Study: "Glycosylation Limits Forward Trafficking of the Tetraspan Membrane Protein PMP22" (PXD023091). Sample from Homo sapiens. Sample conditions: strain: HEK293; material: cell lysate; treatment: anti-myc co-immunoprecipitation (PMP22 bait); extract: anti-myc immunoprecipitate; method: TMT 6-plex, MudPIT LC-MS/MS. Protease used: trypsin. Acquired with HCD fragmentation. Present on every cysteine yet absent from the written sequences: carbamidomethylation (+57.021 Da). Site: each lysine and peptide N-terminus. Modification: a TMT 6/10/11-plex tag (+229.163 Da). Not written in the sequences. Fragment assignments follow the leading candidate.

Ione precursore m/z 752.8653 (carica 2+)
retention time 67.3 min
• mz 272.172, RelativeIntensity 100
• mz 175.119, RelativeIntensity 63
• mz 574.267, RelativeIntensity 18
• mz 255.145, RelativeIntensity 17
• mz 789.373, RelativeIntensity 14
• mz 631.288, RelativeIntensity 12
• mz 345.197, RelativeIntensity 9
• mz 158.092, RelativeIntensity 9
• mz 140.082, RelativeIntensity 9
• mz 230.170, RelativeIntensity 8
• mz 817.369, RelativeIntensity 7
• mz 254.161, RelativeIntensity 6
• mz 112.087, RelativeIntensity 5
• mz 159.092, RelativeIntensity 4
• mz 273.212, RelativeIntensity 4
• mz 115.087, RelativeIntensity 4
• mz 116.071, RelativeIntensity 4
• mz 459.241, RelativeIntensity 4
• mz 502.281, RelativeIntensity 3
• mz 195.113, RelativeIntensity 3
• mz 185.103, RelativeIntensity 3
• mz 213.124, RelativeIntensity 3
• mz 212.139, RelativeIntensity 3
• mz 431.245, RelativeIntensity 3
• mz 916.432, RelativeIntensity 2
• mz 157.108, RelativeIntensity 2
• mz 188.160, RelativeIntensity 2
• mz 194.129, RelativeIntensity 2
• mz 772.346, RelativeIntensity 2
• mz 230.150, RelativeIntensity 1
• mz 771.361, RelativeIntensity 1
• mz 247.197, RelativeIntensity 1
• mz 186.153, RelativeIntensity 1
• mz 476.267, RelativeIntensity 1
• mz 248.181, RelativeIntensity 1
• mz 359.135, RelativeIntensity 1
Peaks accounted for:
y(1)+ +R: 175.119
y(2)+ +P: 272.172
b(1)+ +D: 345.197
b(2)+ +N: 459.241
b(3)+ +D: 574.267
b(4)+ +G: 631.288
b(5)+ +W: 817.369
y(1)-H2O+: 157.108
y(1)-NH3+: 158.092
y(2)-H2O+: 254.161
y(2)-NH3+: 255.145
a(2)+: 431.245
a(5)+: 789.373
int(DGW): 359.135
immonium R-NH3: 112.087
immonium W: 159.092
whole tag: 230.170
Matches:
1. DNDGWLTSDPR [firm, 99%]
Modifications: only the fixed ones
Calculated monoisotopic mass: 1503.7157 Da
Bond coverage: 7 of 10
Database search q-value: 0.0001
Protein match: Fibrinogen beta chain (FGB, P02675)
Species: Homo sapiens
Observed mass: 1503.716 Da
Residues the ladder does not order: L6-D9